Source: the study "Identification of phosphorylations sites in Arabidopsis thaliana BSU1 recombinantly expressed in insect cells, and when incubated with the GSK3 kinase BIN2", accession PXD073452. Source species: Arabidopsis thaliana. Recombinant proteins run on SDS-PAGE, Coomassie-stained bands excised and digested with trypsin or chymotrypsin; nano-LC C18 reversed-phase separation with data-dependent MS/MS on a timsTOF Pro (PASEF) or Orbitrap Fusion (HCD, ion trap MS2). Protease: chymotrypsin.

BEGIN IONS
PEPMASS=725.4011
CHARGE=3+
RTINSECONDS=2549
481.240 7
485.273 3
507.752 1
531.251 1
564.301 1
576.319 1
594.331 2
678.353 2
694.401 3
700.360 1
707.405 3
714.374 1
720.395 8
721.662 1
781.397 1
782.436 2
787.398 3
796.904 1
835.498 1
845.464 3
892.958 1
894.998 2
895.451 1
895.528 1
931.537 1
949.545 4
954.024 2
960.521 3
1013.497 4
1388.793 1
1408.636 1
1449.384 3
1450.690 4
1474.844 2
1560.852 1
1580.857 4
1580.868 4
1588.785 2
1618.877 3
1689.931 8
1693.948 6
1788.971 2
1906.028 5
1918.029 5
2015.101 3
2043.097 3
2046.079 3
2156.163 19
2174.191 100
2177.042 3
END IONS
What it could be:
1. KQEVAGSSPELVNKLIPDHI, 99%
Modified residues: none
Calculated monoisotopic mass: 2173.1743 Da
Backbone bonds with an ion: 15 of 19
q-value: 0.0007
Neutral mass: 2173.181 Da
Termini: one end was not made by the enzyme
Identified fragments: y4 = 481.240, b4 = 485.273, y5-H2O = 576.319, y5 = 594.331, y12++ = 694.401, b7 = 700.360, y6 = 707.405, b15-NH3++ = 782.436, b8 = 787.398, y7 = 835.498, y16++ = 845.464, y17++ = 894.998, y8-H2O = 931.537, y8 = 949.545, b10 = 1013.497, y13 = 1474.844, b15 = 1580.868, y15 = 1618.877, y16 = 1689.931, b16 = 1693.948, y17 = 1788.971, b18 = 1906.028, y18 = 1918.029, a19 = 2015.101, b19 = 2043.097, y19 = 2046.079, precursor = 2174.191